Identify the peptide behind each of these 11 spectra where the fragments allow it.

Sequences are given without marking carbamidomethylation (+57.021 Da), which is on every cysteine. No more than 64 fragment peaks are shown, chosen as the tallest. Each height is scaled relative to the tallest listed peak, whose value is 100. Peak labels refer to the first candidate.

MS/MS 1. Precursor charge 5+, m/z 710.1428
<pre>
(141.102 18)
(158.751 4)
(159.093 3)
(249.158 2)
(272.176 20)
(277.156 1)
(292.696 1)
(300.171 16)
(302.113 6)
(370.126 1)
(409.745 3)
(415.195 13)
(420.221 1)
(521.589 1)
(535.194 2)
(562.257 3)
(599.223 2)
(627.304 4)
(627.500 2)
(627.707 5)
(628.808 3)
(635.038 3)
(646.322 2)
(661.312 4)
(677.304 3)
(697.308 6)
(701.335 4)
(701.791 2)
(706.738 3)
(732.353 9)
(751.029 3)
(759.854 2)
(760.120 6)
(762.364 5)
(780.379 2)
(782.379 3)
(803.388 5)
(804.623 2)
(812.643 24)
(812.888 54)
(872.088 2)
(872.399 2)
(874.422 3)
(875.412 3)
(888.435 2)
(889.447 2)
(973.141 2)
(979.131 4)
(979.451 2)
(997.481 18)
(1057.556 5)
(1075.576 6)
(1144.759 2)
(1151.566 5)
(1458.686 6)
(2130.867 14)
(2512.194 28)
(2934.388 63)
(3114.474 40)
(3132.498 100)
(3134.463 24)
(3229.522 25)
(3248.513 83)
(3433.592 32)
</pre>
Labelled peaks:
420.22	y4
997.48	y11
2512.19	y28
2934.39	y32
3132.50	y34
627.30	y34⁵⁺
3433.59	y36
300.17	b2
415.20	b3
1151.57	y13-H2O
1458.69	y32-H2O²⁺
3114.47	y34-H2O
3229.52	y35-H2O
272.18	a2
706.74	parent-NH3⁵⁺
302.11	int(WD)
159.09	immonium W
627.50	y34⁵⁺+i
627.71	y34⁵⁺+2i
Match: IWDPTPSHTPAGAATPGRGDTPGHATPGHGGATSSAR (tentative)

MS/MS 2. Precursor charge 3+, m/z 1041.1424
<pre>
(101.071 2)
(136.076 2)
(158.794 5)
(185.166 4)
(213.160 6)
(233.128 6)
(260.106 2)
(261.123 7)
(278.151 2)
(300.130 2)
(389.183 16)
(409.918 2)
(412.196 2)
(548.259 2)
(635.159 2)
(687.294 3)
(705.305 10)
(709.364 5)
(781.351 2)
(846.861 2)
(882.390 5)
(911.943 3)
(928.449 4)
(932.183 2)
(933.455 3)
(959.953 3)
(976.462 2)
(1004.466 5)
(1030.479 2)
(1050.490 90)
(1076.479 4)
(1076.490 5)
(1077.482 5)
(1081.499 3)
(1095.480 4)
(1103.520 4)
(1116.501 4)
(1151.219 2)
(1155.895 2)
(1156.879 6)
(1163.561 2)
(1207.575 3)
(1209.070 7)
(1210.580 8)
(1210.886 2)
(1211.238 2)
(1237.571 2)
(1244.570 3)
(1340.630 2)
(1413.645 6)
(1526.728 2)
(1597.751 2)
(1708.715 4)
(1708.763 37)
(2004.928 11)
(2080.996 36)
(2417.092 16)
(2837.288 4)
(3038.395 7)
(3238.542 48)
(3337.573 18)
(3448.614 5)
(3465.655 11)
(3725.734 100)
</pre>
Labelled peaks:
781.35	y7
882.39	y8
1050.49	y10
1163.56	y11
1708.76	y16
959.95	y18²⁺
2417.09	y22
1209.07	y22²⁺
260.11	b2
705.31	b6
1116.50	b9
1413.65	b12
687.29	b6-H2O
412.20	int(PWQ)
709.36	int(PWQSPL)
101.07	immonium Q
Match: MQPNSFPWQSPLPCSNSLPATCTTGQSK (good)
Theoretical neutral mass: 3120.4103 Da
Explained intensity: 34%

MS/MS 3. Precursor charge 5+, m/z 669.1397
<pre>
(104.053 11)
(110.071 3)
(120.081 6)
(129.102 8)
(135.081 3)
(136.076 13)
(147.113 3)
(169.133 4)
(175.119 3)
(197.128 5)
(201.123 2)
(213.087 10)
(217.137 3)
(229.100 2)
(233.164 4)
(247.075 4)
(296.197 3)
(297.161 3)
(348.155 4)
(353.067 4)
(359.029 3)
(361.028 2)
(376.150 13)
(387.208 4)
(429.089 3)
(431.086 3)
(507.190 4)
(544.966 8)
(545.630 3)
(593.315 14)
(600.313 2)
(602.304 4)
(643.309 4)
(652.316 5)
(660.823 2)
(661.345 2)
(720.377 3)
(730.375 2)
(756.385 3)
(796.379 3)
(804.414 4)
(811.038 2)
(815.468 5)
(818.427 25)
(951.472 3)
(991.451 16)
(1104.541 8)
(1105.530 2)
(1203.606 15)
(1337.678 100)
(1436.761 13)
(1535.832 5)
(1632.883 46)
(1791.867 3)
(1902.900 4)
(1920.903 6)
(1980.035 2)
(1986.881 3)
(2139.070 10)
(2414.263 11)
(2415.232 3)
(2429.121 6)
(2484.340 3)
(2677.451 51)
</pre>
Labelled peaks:
175.12	y1
593.32	y5
297.16	y5²⁺
818.43	y7
1436.76	y12
1535.83	y13
1632.88	y14
544.97	y14³⁺
2139.07	y18
247.08	b2
991.45	b8
1104.54	b9
1203.61	b10
602.30	b10²⁺
169.13	int(VP-CO)
197.13	int(VP)
213.09	int(PD)
229.10	int(MP)
296.20	int(PVV)
376.15	int(PDY)
507.19	int(PDYM)
104.05	immonium M
110.07	immonium H
136.08	immonium Y
Match: MDLEKPNYIVPDYMPVVYDKLPQPPSHR (good)
Theoretical neutral mass: 3340.6624 Da
Explained intensity: 45%

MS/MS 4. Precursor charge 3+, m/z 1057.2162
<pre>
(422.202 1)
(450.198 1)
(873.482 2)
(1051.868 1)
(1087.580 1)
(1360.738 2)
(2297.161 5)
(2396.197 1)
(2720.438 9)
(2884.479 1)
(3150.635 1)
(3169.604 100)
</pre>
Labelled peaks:
1087.58	y9
2297.16	y20
2720.44	y24
1360.74	y24²⁺
450.20	b5
873.48	b9
422.20	a5
Match: AASGYPVKVPLEVQEADEAKLQQTEAELR (tentative)

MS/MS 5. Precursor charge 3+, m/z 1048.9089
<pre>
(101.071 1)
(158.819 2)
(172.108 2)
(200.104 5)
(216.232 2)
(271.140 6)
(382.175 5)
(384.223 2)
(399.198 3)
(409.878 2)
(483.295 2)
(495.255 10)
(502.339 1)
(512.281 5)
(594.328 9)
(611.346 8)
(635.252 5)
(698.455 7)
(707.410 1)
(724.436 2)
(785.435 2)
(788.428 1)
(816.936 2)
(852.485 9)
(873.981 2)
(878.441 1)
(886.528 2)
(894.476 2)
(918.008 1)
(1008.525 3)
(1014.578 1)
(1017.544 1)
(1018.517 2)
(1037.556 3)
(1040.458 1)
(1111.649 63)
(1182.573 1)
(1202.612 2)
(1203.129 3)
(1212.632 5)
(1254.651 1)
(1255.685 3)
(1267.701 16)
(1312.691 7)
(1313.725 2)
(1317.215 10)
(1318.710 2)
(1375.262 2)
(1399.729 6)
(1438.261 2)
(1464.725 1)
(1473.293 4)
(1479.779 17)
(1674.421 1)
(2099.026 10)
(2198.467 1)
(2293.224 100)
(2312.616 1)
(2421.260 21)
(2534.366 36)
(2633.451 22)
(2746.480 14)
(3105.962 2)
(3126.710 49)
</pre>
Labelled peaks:
502.34	y4
698.46	y6
886.53	y8
1014.58	y10
1111.65	y11
1255.69	y13
1399.73	y15
785.44	y17²⁺
2293.22	y25
2421.26	y26
2534.37	y27
1267.70	y27²⁺
2633.45	y28
1317.22	y28²⁺
2746.48	y29
1473.29	y31²⁺
200.10	b2
271.14	b3
399.20	b4
512.28	b5
611.35	b6
724.44	b7
852.49	b8
788.43	b16²⁺
816.94	b17²⁺
1017.54	b22²⁺
1202.61	y26-NH3²⁺
382.18	b4-NH3
495.26	b5-NH3
594.33	b6-NH3
707.41	b7-NH3
1008.53	b22-H2O²⁺
101.07	a1
172.11	a2
384.22	int(AAQL)
Match: QAAQLVLQPGRDGAGLGLSGGSPGASTPVLLTR (firm)
Theoretical neutral mass: 3143.7051 Da
Explained intensity: 74%

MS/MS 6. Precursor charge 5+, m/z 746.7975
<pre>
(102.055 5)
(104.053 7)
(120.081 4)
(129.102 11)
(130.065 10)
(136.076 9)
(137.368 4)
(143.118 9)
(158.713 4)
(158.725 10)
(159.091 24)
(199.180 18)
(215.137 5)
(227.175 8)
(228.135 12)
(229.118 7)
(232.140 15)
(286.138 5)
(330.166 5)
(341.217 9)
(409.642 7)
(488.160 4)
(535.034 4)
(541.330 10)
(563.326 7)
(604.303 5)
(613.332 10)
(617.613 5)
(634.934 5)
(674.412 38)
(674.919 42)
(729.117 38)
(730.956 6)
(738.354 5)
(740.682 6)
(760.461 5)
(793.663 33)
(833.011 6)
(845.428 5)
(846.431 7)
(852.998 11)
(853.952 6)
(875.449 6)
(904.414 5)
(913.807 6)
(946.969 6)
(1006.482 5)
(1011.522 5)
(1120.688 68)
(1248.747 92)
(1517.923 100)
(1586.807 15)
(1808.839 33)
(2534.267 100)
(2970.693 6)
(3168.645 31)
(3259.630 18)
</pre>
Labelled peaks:
1120.69	y10
1248.75	y11
674.41	y12²⁺
730.96	y13²⁺
1517.92	y14
227.18	b2
341.22	b3
541.33	b5
1586.81	y29-NH3²⁺
3259.63	y30-NH3
199.18	a2
228.14	int(LN)
136.08	immonium Y
159.09	immonium W
674.92	y12²⁺+i
Match: LLNLSPNNQNSTSHYNAGTWGIVQGQLRPLLAPR (tentative)

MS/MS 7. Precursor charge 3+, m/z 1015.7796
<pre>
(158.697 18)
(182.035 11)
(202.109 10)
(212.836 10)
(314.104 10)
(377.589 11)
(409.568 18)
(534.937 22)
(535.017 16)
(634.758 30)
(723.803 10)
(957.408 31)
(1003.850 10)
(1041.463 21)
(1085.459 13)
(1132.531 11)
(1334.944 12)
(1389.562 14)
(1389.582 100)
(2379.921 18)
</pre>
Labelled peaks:
202.11	y3²⁺
1389.58	y12
723.80	y13²⁺
957.41	y18²⁺
1041.46	y20²⁺
1132.53	b12
Match: GAINMGDAFSPAPAGNQGPPPMMGMNMNNR (tentative)

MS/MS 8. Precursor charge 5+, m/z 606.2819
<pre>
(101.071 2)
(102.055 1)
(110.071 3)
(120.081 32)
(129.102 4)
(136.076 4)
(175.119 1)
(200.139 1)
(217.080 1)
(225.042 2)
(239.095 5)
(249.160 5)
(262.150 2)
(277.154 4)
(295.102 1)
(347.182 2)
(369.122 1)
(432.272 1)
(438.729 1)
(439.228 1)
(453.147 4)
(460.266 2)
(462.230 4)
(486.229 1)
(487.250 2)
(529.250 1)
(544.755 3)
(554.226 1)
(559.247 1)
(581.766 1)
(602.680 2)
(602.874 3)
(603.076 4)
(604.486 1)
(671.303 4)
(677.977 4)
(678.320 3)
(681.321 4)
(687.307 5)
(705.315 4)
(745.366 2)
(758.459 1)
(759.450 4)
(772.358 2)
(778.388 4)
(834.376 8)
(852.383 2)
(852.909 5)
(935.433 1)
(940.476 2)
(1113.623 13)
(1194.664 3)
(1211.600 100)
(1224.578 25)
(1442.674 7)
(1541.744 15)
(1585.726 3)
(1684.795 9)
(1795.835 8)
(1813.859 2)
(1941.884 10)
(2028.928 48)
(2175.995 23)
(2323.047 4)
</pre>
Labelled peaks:
175.12	y1
262.15	y2
462.23	y4
1224.58	y11
681.32	y12²⁺
1585.73	y14
529.25	y14³⁺
1684.80	y15
1941.88	y17
2028.93	y18
2176.00	y19
2323.05	y20
705.32	b6
852.38	b7
1795.84	y16-NH3
559.25	b5-H2O
687.31	b6-H2O
834.38	b7-H2O
102.06	a1
217.08	a2
602.68	parent-H2O⁵⁺
602.87	parent-NH3⁵⁺
101.07	immonium Q
110.07	immonium H
120.08	immonium F
603.08	parent-NH3⁵⁺+i
Match: EDKGFQFFSEQVSHHPPISACHAESR (good)
Theoretical neutral mass: 3026.3730 Da
Explained intensity: 49%

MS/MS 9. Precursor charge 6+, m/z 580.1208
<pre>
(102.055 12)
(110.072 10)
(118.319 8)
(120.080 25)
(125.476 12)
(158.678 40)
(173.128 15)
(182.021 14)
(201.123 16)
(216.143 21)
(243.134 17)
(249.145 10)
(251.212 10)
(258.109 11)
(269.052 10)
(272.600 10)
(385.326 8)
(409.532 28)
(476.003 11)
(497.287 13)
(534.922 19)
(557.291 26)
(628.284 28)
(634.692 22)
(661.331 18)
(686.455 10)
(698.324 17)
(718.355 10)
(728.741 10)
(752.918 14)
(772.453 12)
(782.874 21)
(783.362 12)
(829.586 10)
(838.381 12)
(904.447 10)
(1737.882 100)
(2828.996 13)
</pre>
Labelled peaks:
628.28	y5
661.33	y11²⁺
718.36	y12²⁺
782.87	y13²⁺
201.12	b2
557.29	b5
838.38	y7-H2O
173.13	a2
102.06	immonium E
110.07	immonium H
120.08	immonium F
Match: VTVQELDGSFNHTLQIEENSLKHDIPCHSK (tentative)

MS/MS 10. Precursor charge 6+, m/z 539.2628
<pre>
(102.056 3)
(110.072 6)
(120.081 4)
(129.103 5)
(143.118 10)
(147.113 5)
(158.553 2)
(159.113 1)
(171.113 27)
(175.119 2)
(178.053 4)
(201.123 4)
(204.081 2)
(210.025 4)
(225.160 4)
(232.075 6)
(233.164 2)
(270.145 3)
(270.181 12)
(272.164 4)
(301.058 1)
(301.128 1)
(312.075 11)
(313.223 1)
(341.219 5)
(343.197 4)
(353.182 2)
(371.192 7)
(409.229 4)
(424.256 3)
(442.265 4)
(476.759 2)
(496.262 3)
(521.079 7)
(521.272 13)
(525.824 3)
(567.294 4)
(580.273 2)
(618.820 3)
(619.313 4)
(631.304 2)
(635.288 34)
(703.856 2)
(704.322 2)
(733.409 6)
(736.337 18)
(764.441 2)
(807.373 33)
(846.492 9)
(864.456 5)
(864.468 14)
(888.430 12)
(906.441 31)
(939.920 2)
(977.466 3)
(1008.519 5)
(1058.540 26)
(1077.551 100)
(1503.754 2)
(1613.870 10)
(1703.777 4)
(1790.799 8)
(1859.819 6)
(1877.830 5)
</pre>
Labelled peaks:
175.12	y1
409.23	y3
496.26	y4
567.29	y5
864.47	y8
1008.52	y10
618.82	y12²⁺
1703.78	b16-H2O
1790.80	b17-H2O
1877.83	b18-H2O
939.92	b18-NH3²⁺
110.07	immonium H
Match: TSDGHCPLHPPHALSNSSVDLGSPSLASHPR (good)
Theoretical neutral mass: 3229.5323 Da
Explained intensity: 11%

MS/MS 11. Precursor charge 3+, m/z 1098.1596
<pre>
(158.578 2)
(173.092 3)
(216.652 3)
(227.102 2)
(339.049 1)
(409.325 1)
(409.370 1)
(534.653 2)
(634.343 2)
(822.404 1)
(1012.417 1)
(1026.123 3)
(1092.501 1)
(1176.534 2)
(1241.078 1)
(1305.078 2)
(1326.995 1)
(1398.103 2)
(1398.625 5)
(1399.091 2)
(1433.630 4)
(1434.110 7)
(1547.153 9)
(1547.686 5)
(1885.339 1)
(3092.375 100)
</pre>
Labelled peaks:
822.40	y7
1176.53	y22²⁺
1305.08	y24²⁺
1398.10	y26²⁺
1433.63	y27²⁺
3092.38	y29
1012.42	b10
173.09	a2
227.10	int(EP)
Match: AEPEAGEEQAGDDRDSGGPVLQFDYEAVANR (tentative)

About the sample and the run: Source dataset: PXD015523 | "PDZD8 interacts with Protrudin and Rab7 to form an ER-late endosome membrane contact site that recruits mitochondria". The biological source of the sample is Homo sapiens. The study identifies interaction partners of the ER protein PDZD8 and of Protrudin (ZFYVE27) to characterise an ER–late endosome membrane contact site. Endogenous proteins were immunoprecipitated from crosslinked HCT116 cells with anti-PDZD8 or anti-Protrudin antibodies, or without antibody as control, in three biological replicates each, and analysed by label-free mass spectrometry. The protein sample was treated with trypsin for digestion. The mass spectrometer used for acquisition was Q Exactive Plus. The peak lists were processed by MaxQuant, which moves fragments of known charge to their 1+ m/z.